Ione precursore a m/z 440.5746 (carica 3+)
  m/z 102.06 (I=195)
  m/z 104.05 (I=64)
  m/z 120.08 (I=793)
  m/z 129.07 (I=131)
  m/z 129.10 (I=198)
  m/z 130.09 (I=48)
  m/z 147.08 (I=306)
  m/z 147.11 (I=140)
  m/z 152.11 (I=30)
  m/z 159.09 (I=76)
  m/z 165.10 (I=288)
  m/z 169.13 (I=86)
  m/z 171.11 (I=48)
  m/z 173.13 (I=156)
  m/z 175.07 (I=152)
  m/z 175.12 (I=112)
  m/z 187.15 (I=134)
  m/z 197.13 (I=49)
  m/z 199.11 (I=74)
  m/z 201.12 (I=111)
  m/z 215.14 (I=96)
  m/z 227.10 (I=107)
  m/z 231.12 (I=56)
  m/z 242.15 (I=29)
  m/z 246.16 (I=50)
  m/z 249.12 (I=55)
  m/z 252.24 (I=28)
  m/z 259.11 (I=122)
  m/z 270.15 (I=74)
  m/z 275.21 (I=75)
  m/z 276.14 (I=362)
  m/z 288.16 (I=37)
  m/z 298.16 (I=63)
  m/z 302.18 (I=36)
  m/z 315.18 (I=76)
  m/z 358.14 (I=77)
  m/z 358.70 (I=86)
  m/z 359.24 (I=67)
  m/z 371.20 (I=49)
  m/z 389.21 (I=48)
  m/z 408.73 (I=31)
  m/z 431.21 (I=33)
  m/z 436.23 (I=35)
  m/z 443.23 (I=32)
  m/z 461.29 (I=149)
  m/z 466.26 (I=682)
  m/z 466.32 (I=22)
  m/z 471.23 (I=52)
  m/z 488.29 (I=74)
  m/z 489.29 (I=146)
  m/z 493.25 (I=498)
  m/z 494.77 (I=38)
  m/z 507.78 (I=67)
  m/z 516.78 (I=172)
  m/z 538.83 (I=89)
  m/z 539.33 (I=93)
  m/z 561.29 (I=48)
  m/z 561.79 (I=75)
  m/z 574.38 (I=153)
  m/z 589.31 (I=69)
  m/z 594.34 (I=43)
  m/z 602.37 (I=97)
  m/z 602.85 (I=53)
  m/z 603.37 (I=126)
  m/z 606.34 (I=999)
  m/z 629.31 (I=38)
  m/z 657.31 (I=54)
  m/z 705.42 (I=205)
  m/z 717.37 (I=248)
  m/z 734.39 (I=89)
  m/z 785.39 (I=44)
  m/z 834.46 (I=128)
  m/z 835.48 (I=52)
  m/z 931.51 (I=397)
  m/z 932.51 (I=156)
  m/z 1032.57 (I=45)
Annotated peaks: y7++ 466.26, y7 931.51, a2 147.08, y5 705.42, y1-H2O 129.10, immonium E 102.06, y8++ 516.78, y4 574.38, b2 175.07, y3 461.29, y1 147.11, y6 834.46, internal PEM 358.14, immonium W 159.09, y2 275.21, b3-H2O 270.15, y8-H2O++ 507.78, immonium M 104.05, internal PEMIW 657.31, internal PEMI 471.23, b4-H2O 371.20, b4 389.21, y1-NH3 130.09, y8 1032.57, b3 288.16, y6-H2O++ 408.73
Match: SSLTPEMIWKK
Estimated probability: 99%
Next best: none
Elemental formula: C60H98N14O17S
Intensity explained: 36%
Cleavages seen: 9 of 10
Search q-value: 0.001
Protein: CRISPR-associated protein TM1802 (Cas_TM1802) (SAMN02745219_03415, A0A1M6MEN3)
Residues: 621-631
Observed mass: 1318.702 Da
Residues the ladder does not order: none

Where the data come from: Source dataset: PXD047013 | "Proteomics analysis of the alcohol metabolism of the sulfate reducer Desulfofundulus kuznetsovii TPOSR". Source species: Desulfofundulus sp. TPOSR. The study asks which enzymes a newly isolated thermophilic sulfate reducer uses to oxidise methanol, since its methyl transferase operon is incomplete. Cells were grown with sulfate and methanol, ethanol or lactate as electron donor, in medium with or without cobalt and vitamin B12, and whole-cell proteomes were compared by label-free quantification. The sample: strain: TPOSR (DSM 110707); genome: GCF_011393055.1; material: cells; treatment: lactate (20 mM) as electron donor; time: mid-exponential phase. Enzyme used for proteolysis: trypsin. The instrument in this experiment was Orbitrap Exploris 480; ions were fragmented by HCD.